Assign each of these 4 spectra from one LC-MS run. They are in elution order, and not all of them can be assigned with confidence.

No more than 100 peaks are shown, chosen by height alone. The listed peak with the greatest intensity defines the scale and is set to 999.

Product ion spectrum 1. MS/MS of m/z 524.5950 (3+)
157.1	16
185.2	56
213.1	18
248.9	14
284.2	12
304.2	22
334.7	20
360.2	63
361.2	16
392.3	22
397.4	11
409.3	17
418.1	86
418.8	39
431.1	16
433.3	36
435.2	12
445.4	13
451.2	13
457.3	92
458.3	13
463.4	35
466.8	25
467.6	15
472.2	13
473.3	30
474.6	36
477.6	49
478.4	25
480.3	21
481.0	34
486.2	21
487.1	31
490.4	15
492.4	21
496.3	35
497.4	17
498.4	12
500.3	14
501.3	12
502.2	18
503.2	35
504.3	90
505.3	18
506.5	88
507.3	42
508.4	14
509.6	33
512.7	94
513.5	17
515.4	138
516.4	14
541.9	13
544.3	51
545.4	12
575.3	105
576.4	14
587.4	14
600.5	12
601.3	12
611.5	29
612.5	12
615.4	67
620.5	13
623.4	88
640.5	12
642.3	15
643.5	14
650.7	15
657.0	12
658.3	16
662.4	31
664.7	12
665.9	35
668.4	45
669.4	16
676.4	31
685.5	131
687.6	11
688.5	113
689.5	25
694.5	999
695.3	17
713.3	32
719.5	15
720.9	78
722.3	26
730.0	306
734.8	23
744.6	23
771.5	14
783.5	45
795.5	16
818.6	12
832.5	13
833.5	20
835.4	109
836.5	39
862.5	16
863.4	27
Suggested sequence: LAGTM[+15.9949]EGLN[+0.9840]GDVIHK (prob. 0.98)
Calculated monoisotopic mass: 1570.7661 Da; Cleavages seen: 9 of 14; Protein: S-ribosylhomocysteine lyase (luxS, A6QIX8)
Matched peaks: 185.2 b2, 392.3 y7^2, 496.3 y4, 611.5 y5, 612.5 y5 isotope, 615.4 y11^2, 665.9 y12^2, 668.4 y6, 669.4 y6 isotope, 676.4 b7, 685.5 y13-H2O^2, 694.5 y13^2, 730.0 y14^2, 783.5 y7

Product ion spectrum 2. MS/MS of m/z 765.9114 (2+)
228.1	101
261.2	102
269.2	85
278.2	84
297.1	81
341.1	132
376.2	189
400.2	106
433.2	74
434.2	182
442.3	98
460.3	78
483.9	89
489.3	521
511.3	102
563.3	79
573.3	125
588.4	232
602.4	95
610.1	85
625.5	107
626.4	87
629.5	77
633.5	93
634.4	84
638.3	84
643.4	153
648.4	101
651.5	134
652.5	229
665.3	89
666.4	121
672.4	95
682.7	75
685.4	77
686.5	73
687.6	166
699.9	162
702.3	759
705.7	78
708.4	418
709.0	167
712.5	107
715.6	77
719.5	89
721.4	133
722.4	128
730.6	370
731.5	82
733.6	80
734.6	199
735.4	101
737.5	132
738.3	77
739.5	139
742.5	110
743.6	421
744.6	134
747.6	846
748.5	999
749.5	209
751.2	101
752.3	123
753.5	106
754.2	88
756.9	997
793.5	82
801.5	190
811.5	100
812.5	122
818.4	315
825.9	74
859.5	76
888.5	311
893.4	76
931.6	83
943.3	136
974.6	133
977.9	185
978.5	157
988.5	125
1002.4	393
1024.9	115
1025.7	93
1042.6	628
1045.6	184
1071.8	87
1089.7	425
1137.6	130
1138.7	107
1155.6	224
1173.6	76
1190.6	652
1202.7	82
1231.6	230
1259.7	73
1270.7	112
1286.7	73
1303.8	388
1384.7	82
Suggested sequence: [+57.0215]-GLLTSNSVNVLDNK (prob. 0.65)
Matched peaks: 228.1 b2, 261.2 y2, 341.1 b3, 376.2 y3, 442.3 b4, 489.3 y4, 511.3 b5-H2O, 588.4 y5, 643.4 b6, 652.5 y12^2, 685.4 y6-NH3, 702.3 y6, 709.0 y13^2, 712.5 b7-H2O, 756.9 prec-H2O^2, 801.5 y7, 811.5 b8-H2O, 812.5 b8-NH3, 888.5 y8, 1002.4 y9, 1042.6 b10, 1089.7 y10, 1137.6 b11-H2O, 1138.7 b11-H2O isotope, 1155.6 b11, 1173.6 y11-NH3, 1190.6 y11, 1270.7 b12, 1286.7 y12-NH3, 1303.8 y12, 1384.7 b13

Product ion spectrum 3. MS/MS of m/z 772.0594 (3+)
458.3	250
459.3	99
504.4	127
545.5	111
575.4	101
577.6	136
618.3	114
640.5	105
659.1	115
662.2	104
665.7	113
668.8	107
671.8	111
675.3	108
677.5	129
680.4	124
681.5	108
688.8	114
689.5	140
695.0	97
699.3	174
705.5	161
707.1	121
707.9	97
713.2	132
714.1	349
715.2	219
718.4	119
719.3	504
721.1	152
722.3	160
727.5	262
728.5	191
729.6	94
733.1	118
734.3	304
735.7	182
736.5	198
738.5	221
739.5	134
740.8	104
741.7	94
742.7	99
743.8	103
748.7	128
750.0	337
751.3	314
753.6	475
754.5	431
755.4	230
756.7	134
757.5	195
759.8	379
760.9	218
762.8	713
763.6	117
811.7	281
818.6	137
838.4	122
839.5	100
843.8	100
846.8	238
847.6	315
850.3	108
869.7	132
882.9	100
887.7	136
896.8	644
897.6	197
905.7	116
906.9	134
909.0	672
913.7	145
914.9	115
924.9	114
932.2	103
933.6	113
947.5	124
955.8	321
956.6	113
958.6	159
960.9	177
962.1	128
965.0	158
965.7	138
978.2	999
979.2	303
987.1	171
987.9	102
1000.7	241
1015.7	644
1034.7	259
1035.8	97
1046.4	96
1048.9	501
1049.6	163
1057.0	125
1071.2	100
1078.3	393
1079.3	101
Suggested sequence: SASIYVAFDVKDDKGVVDADAK selected as M+1 (prob. 0.99)
Calculated monoisotopic mass: 2312.1536 Da; Cleavages seen: 9 of 21; Protein: Isoleucine--tRNA ligase (ileS, A6QG93)
Matched peaks: 618.3 y6, 680.4 y13^2, 719.3 y20^3, 811.7 y15^2, 896.8 y17^2, 955.8 b18^2, 978.2 y18^2, 1034.7 y19^2, 1048.9 b20^2, 1078.3 y20^2

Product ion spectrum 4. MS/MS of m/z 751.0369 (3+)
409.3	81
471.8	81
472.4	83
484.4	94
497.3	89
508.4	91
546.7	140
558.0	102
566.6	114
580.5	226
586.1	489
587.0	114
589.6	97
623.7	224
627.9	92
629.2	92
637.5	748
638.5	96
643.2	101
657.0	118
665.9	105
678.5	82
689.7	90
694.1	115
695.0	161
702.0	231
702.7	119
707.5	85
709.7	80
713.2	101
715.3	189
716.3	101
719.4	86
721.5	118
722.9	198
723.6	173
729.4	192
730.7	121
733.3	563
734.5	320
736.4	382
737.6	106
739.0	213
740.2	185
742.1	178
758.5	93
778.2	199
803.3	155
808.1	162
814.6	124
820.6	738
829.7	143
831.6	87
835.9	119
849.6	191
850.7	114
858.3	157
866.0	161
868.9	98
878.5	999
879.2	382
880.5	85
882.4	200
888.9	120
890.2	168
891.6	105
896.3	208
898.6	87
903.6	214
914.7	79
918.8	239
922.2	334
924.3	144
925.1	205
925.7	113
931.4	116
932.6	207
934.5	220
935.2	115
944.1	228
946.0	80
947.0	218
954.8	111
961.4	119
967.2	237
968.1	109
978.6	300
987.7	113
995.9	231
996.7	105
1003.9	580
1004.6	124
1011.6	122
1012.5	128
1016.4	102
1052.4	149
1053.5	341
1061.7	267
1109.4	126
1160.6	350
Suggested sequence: [+57.0215]-AVDC[+57.0215]ATQEEVIELVNNYVK (prob. 0.65)
Matched peaks: 409.3 y3, 637.5 y5, 638.5 y5 isotope, 702.0 b12^2, 736.4 y6, 737.6 y6 isotope, 758.5 b13^2, 808.1 b14^2, 849.6 y7, 850.7 y7 isotope, 922.2 b16^2, 946.0 y16-H2O^2, 978.6 y8, 1003.9 b17^2, 1012.5 y17^2, 1160.6 b10

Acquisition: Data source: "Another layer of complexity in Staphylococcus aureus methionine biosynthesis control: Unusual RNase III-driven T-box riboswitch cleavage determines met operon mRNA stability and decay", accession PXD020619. Biological source: Staphylococcus aureus subsp. aureus str. Newman. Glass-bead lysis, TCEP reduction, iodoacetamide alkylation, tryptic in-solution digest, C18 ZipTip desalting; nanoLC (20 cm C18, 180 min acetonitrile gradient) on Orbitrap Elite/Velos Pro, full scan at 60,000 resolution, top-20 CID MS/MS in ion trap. Sample conditions: strain: Newman; material: cells; medium: chemically defined medium without methionine; treatment: methionine addition after methionine deprivation; dose: 10 mM methionine; time: 60 min after methionine addition; method: Orbitrap Elite, label-free. Digestion protease: trypsin. The spectra were recorded with CID fragmentation. Fragment masses are of low resolution, good to about 0.5 m/z.